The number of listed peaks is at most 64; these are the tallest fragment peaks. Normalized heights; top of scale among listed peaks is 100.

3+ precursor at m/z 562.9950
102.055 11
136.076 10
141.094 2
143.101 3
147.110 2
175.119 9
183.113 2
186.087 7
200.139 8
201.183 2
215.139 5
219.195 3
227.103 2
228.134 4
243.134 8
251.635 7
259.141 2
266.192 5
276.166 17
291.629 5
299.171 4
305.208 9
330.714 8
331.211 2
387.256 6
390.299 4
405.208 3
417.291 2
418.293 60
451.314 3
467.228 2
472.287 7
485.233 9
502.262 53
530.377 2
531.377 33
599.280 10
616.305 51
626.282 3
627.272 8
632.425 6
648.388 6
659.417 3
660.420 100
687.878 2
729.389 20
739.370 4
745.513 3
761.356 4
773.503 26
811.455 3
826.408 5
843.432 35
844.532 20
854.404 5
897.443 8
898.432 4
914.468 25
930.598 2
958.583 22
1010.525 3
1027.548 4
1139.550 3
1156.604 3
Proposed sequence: (itraq8)-IIEIANINPETR
Posterior probability: 0.99
Modifications: an iTRAQ 8-plex tag on the N-terminus; Backbone bonds with an ion: 11 of 11; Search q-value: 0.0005; Source protein: Small ribosomal subunit protein uS13c (rps13, A0T0J8); Residues whose order the peaks leave open: none
Peak assignments:
660.42 b3
418.29 b1
502.26 y4
616.31 y5
843.43 y7
531.38 b2
773.50 b4
914.47 y8
958.58 b6
844.53 b5
729.39 y6
276.17 y2
102.06 E immonium
599.28 y5-NH3
175.12 y1
485.23 y4-NH3
897.44 y8-NH3
243.13 internal IE
200.14 internal NI-CO
251.64 y4++
186.09 internal AN
632.43 a3
826.41 y7-NH3
215.14 internal IE-CO
228.13 internal NI
390.30 a1
299.17 internal IAN
1027.55 y9
1156.60 y10
405.21 y3
1139.55 y10-NH3
1010.53 y9-NH3
745.51 a4
259.14 y2-NH3
227.10 internal PE

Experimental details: Sample organism: Phaeodactylum tricornutum. Sample conditions: material: cells. Cleaved with trypsin. Spectrometer: LTQ Orbitrap Velos.